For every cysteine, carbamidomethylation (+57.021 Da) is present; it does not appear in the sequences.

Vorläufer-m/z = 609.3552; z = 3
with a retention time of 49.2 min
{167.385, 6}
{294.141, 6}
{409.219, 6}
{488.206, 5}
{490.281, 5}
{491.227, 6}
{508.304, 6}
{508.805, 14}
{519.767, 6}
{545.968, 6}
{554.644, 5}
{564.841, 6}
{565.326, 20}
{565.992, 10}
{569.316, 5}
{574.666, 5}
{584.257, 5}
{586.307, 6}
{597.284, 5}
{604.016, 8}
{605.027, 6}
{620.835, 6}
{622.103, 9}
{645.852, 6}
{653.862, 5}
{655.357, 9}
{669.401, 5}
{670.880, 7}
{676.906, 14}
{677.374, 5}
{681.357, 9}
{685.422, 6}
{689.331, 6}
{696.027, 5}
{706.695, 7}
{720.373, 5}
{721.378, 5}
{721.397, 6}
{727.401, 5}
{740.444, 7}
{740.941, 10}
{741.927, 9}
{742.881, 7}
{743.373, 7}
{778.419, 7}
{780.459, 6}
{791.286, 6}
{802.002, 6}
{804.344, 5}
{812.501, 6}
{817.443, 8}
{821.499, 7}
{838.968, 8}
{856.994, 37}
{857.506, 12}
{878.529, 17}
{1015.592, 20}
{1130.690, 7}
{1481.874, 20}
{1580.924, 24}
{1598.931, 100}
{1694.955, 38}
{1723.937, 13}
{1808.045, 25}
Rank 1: INTQQLIHGAYLITIK
Certainty: 90%
Mods: none | Calculated monoisotopic mass: 1825.0462 Da | Error: -1.3 ppm | Bond coverage: 7 of 15 | Protein: T9SS C-terminal target domain-containing protein (D1632_16585, A0A3M7L8Y9) | Position in protein: 481-496 | Taxon: Chryseobacterium nematophagum | Observed mass: 1825.044 Da | Residues the ladder does not order: T3-Q4, Q5-L6, A10-K16
Fragment matches: 821.499 (y7) | 878.529 (y8) | 1015.592 (y9) | 508.304 (y9^2+) | 564.841 (y10^2+) | 685.422 (y12^2+) | 1598.931 (y14) | 856.994 (y15^2+) | 676.906 (y12-NH3^2+) | 740.444 (y13-H2O^2+) | 740.941 (y13-NH3^2+) | 1580.924 (y14-H2O) | 1694.955 (y15-H2O) | 681.357 (b6-NH3)

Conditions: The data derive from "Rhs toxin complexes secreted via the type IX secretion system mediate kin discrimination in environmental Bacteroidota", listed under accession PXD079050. Biological source: Chryseobacterium nematophagum. Sample details: material: culture supernatant (secreted proteins); genotype: wild type; time: overnight culture; extract: TCA precipitation. Proteins were subjected to digestion with trypsin. MS/MS acquired on timsTOF HT.